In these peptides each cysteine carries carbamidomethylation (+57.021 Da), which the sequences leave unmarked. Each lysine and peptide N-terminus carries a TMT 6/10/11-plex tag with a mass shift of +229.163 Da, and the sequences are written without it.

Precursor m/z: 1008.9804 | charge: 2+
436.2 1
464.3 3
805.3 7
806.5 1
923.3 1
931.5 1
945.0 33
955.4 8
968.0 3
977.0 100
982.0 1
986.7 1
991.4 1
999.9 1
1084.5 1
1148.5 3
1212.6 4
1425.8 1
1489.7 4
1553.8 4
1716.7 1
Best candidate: AYPEDFYTM(ox)M(ox)MK
Match confidence: 35%
Other contenders: AYPEDFYTM(ox)MM(ox)K 30%; AYPEDFYTMM(ox)M(ox)K 25%
The site of the modification is ambiguous.
Organism: Mus musculus; Neutral mass: 2015.946 Da
Fragment matches (best match): 436.2: a2, 464.3: b2, 805.3: b5, 806.5: b5+i, 1212.6: y7, 1553.8: y10

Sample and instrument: Species sampled: Mus musculus. Protease: trypsin. Instrument used: Orbitrap Fusion Lumos. Fragmentation used: CID. Fragment masses are of low resolution, good to about 0.5 m/z.